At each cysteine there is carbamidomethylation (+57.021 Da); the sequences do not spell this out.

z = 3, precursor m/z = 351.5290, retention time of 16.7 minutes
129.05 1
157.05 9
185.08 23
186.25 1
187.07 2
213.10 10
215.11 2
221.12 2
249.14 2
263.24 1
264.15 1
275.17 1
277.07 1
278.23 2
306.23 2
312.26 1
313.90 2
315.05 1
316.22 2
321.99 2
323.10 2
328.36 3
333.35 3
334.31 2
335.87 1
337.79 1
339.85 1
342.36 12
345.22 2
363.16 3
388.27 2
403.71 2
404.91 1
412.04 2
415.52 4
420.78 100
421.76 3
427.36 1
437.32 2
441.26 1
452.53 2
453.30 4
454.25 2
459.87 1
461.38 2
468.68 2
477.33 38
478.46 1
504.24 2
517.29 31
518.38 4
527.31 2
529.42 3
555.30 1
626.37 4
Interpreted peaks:
420.78,y7(2+)
477.33,y8(2+)
185.08,a2
213.10,b2
626.37,y5
363.16,y6(2+)
328.36,b3
527.31,y4
Putative peptide: VLDVVNHEK
Posterior probability: 0.99
Mods: none
Chemical formula: C46H77N13O15
Calculated mass: 1051.5662 Da
Matched intensity: 58%
Bonds covered: 5 of 8
Cleavage: one end was not made by the enzyme
Order not shown by the fragments: N6-K9

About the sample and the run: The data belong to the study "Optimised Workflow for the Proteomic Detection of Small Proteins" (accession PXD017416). Origin (species): Bacillus subtilis subsp. subtilis str. 168. Sample conditions: strain: 168 trp+; material: cells (intracellular proteins); extract: Lys-C digest; method: LTQ Orbitrap Elite, CID. Peptides were fragmented with CID. Fragment tolerance: 0.5 m/z.